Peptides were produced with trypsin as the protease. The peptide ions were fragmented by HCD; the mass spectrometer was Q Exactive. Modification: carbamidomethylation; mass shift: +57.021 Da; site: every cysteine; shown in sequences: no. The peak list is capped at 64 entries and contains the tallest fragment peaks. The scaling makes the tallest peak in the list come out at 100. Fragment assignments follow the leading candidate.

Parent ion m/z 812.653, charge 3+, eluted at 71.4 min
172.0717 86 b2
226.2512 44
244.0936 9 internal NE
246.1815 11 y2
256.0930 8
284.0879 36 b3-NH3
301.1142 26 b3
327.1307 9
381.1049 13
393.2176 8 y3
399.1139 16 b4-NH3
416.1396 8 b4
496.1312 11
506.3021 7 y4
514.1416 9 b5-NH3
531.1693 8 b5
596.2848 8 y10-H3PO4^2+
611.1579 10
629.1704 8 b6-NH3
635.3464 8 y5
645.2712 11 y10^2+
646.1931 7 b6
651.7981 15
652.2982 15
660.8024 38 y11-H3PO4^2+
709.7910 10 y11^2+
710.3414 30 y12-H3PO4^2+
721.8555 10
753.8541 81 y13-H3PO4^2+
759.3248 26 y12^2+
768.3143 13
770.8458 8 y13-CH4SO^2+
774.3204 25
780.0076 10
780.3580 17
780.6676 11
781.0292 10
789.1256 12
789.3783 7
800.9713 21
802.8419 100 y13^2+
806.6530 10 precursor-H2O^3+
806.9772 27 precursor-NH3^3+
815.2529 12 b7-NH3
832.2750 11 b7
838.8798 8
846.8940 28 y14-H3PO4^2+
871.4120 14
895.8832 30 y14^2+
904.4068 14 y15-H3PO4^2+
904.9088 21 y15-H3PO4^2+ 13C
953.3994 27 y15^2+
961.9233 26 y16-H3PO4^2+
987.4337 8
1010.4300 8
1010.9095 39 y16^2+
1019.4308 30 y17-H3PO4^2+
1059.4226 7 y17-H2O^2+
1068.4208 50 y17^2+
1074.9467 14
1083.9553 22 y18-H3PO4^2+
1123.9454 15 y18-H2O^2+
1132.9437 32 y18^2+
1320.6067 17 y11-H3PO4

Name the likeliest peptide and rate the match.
{"GNEDDDWSVES[+79.9663]DEDKELM[+15.9949]VK": "99%"}

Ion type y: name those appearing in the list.
y2, y3, y4, y5, y10, y11, y12, y13, y14, y15, y16, y17 and y18.